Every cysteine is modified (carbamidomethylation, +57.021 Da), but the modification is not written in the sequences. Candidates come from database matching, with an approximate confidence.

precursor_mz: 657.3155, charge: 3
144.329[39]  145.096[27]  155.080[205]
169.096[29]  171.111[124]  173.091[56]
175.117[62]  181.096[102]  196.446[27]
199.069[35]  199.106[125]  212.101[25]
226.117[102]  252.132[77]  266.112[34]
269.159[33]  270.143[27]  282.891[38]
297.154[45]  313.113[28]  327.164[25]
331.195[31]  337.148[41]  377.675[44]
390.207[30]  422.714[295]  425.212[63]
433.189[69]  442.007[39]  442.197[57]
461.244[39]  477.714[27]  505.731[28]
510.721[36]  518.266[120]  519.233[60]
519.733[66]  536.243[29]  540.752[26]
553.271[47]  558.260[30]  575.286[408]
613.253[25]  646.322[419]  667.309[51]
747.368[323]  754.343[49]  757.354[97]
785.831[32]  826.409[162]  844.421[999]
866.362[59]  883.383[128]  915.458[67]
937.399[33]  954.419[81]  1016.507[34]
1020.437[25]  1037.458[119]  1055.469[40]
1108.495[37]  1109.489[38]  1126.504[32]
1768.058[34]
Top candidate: GPAAQQNSEATAPTAGGASQR (prob. 0.98)
Formula: C78H128N28O32; Precursor error: -0.1 ppm; Matched intensity: 83%; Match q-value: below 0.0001; Species: Sparus aurata; Measured neutral mass: 1968.925 Da; Stretches of unproven order: G1-P2, S19-Q20
Peak assignments:
144.329[39] [unassigned]  145.096[27] [internal AT-CO]  155.080[205] [b2]
169.096[29] [internal PA]  171.111[124] [internal PT-CO]  173.091[56] [internal AT]
175.117[62] [y1]  181.096[102] [internal PT-H2O]  196.446[27] [unassigned]
199.069[35] [unassigned]  199.106[125] [internal PT]  212.101[25] [unassigned]
226.117[102] [b3]  252.132[77] [internal TAP-H2O]  266.112[34] [unassigned]
269.159[33] [a4]  270.143[27] [internal TAP]  282.891[38] [unassigned]
297.154[45] [b4]  313.113[28] [unassigned]  327.164[25] [internal PTAG]
331.195[31] [unassigned]  337.148[41] [unassigned]  377.675[44] [unassigned]
390.207[30] [y3]  422.714[295] [y9++]  425.212[63] [b5]
433.189[69] [unassigned]  442.007[39] [unassigned]  442.197[57] [unassigned]
461.244[39] [y4]  477.714[27] [unassigned]  505.731[28] [unassigned]
510.721[36] [unassigned]  518.266[120] [y5]  519.233[60] [unassigned]
519.733[66] [unassigned]  536.243[29] [b6-NH3]  540.752[26] [unassigned]
553.271[47] [b6]  558.260[30] [y6-NH3]  575.286[408] [y6]
613.253[25] [unassigned]  646.322[419] [y7]  667.309[51] [b7]
747.368[323] [y8]  754.343[49] [b8]  757.354[97] [unassigned]
785.831[32] [unassigned]  826.409[162] [y9-H2O]  844.421[999] [y9]
866.362[59] [b9-NH3]  883.383[128] [b9]  915.458[67] [y10]
937.399[33] [b10-NH3]  954.419[81] [b10]  1016.507[34] [y11]
1020.437[25] [unassigned]  1037.458[119] [b11-H2O]  1055.469[40] [b11]
1108.495[37] [b12-H2O]  1109.489[38] [b12-H2O M+1]  1126.504[32] [b12]
1768.058[34] [unassigned]

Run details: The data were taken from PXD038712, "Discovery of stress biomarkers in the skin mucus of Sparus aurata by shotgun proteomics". Sample origin: Sparus aurata. Conditions of this sample: material: skin mucus; treatment: repeated net-handling. Digest: trypsin. Which instrument? Q Exactive.